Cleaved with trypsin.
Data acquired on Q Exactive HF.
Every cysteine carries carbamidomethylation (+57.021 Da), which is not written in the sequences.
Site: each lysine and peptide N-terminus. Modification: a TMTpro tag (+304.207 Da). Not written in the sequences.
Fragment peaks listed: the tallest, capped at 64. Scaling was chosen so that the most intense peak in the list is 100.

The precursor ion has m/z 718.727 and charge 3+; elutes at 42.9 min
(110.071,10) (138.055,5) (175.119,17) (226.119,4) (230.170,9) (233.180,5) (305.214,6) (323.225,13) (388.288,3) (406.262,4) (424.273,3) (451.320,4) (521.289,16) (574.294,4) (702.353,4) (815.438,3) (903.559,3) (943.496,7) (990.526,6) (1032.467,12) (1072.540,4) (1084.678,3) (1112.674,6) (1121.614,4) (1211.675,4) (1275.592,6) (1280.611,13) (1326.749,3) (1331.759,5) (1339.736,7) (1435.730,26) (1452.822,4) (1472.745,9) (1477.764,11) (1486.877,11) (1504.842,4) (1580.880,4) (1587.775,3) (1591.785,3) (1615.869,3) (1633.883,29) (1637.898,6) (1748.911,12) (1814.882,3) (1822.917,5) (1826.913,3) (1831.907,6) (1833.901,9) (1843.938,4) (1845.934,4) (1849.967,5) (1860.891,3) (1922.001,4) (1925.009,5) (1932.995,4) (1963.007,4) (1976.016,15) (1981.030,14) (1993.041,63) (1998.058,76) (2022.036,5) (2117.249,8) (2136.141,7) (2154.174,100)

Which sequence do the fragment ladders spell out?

Precursor: m/z 718.727; charge: 3+; neutral mass: 2153.159 Da.

y series, reading in from the C-terminus, initial value water plus a proton (19.018):
y1 175.119: +156.101 = R
y ion 574.294: +399.175 = residues not identified by this step
y ion 702.353: +128.059 = Q
y ion 815.438: +113.085 = L/I
y ion 943.496: +128.058 = Q
y ion 1072.540: +129.044 = E
y ion 1504.842: +432.302 = K(+304.21)
y ion 1633.883: +129.041 = E
y ion 1748.911: +115.028 = tentatively D
What remains between the final y ion and the whole peptide (MH+)? 405.26 = T with the terminal +304.21

Reading the b ions from the N-terminus, with a proton (1.007) as the start:
b1 406.262: +405.255 = T with the terminal +304.21
b2 521.289: +115.027 = tentatively D
b ion 1211.675: +690.386 = residues not identified by this step
b ion 1339.736: +128.061 = Q
b ion 1452.822: +113.086 = L/I
b ion 1580.880: +128.058 = Q
b ion 1637.898: +57.018 = G

Across the two ladders, b 1637.898 to the complement of y 175.119: 342.16 = residues not identified by this step

Together the steps give T<115.027>EKEQLQG<342.16>R, with each open stretch written as its mass. Any L could be I.

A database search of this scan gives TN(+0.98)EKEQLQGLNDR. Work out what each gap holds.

115.027: N(+0.98), 115.027 by calculation
342.16: LND, 342.154 by calculation
The peptide's calculated mass is 2153.157 Da.

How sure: 99%
Matched peaks: y1 at 175.119 | y5 at 574.294 | y6 at 702.353 | y7 at 815.438 | y8 at 943.496 | y9 at 1072.540 | y10 at 1504.842 | y11 at 1633.883 | y12 at 1748.911 | b1 at 406.262 | b2 at 521.289 | b5 at 1211.675 | b6 at 1339.736 | b7 at 1452.822 | b8 at 1580.880 | b9 at 1637.898 | b12²⁺ at 990.526 | y11-H2O at 1615.869 | p at 2154.174 | whole tag at 305.214